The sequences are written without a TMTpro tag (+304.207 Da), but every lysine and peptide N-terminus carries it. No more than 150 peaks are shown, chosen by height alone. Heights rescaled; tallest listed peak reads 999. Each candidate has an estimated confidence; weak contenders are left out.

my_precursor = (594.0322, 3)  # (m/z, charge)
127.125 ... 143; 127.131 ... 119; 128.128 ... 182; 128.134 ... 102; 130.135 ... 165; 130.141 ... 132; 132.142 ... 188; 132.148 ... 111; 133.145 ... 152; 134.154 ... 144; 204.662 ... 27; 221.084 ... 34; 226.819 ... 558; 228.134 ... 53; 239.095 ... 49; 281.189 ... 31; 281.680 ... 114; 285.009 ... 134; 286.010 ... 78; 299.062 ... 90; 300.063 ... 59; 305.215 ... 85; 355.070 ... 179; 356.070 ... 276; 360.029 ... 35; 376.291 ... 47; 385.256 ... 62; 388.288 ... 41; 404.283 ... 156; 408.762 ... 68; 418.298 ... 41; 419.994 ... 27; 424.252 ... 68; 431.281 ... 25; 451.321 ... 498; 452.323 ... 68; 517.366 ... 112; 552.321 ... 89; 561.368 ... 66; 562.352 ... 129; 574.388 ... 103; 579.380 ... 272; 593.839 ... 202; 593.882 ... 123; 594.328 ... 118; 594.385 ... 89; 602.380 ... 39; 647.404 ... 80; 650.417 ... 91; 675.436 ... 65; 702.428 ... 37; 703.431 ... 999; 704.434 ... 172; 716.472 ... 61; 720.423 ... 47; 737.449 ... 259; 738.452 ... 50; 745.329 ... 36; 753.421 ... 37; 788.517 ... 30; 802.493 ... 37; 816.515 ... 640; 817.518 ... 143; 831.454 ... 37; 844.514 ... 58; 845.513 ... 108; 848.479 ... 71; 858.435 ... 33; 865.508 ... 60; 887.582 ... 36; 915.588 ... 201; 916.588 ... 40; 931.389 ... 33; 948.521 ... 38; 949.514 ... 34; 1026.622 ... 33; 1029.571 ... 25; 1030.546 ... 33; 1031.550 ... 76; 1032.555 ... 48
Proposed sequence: VLGEIVQSAQK
Conf.: 99%
Mods: only the fixed ones
Molecular formula: C67[13C]14H140N16[15N]4O23
Calculated monoisotopic mass: 1779.0751 Da
Error: -0.2 ppm
Backbone bonds with an ion: 10 of 10
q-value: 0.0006
Source protein: Putative methyl accepting chemotaxis protein (Bd1340, Q6MNB9)
Species: Bdellovibrio bacteriovorus
Ions assigned:
127.125	tag reporter
127.131	tag reporter
128.128	tag reporter
128.134	tag reporter
130.135	tag reporter
130.141	tag reporter
132.142	tag reporter
132.148	tag reporter
133.145	tag reporter
134.154	tag reporter
228.134	int VQ
281.680	y2-NH3++
305.215	cleaved tag
376.291	a1+
404.283	b1+
424.252	y5-H2O++
451.321	y1+
452.323	y1+ isotope
517.366	b2+
561.368	y2-H2O+
562.352	y2-NH3+
574.388	b3+
579.380	y2+
650.417	y3+
675.436	a4+
703.431	b4+
704.434	b4+ isotope
720.423	y4-NH3+
737.449	y4+
738.452	y4+ isotope
788.517	a5+
816.515	b5+
817.518	b5+ isotope
848.479	y5-NH3+
865.508	y5+
915.588	b6+
916.588	b6+ isotope
1026.622	b7-NH3+

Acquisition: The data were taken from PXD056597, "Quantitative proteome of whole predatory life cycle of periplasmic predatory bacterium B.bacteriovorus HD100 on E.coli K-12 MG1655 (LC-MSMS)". organism=Bdellovibrio bacteriovorus HD100. Recorded for this sample: strain: HD100 and K-12 MG1655; material: cell pellet; genotype: wild type; medium: Ca/HEPES buffer. Proteins were subjected to digestion with trypsin. The instrument in this experiment was Orbitrap Fusion Lumos.